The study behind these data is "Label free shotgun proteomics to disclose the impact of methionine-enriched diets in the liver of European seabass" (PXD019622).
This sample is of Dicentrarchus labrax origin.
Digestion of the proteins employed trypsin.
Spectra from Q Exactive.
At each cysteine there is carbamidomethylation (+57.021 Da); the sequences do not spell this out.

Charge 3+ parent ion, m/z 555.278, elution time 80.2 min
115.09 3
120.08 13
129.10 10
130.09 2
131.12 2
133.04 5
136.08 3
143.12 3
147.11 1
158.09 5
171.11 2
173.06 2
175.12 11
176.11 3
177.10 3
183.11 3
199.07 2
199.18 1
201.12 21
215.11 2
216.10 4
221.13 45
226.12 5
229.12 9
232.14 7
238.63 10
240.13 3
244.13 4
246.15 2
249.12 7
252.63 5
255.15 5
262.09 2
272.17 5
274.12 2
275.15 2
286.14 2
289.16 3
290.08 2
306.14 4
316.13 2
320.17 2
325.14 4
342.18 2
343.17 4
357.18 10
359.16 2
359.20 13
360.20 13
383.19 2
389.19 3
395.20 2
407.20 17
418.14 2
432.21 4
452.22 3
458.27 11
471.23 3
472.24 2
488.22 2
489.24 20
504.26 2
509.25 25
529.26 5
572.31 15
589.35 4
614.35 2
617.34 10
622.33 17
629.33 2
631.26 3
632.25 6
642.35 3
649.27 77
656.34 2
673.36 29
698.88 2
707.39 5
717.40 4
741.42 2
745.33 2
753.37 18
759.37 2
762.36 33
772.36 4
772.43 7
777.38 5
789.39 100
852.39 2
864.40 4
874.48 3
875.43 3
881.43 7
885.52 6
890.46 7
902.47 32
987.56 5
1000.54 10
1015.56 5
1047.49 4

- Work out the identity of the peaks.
  133.04 [imm(C(cam))]; 136.08 [imm(Y)]; 143.12 [internal LG-CO]; 158.09 [y1-NH3]; 171.11 [internal LG]; 173.06 [internal GD]; 175.12 [y1]; 201.12 [internal DL-CO]; 215.11 [y2-NH3]; 229.12 [internal DL]; 232.14 [y2]; 252.63 [b4++]; 262.09 [internal CE-CO]; 274.12 [internal LC]; 286.14 [internal LGD]; 290.08 [internal CE]; 316.13 [y5-H2O++]; 320.17 [b2]; 325.14 [y5++]; 343.17 [y3-NH3]; 360.20 [y3]; 383.19 [internal PLGD]; 389.19 [b3-H2O]; 395.20 [b7++]; 407.20 [b3]; 418.14 [internal CEQ]; 471.23 [y4-H2O]; 489.24 [y4]; 504.26 [b4]; 589.35 [a5]; 617.34 [b5]; 631.26 [y5-H2O]; 632.25 [y5-NH3]; 649.27 [y5]; 745.33 [y6-NH3]; 762.36 [y6]; 772.36 [b7-NH3]; 789.39 [b7]; 874.48 [a8]; 875.43 [y7]; 902.47 [b8]; 987.56 [a9]; 1015.56 [b9]; 1047.49 [y9]

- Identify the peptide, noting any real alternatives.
  RYSPLGDLLCEQGR (prob. 99%)
Probably co-isolated: TFGLDKDLVTNVSPR, charge 3, m/z 554.63; its peaks: 249.12 [b2]; 272.17 [y2]; 306.14 [b3]; 359.20 [y3]; 458.27 [y4]; 572.31 [y5]; 673.36 [y6]; 772.43 [y7]; 777.38 [b7]; 885.52 [y8]; 890.46 [b8]; 1000.54 [y9]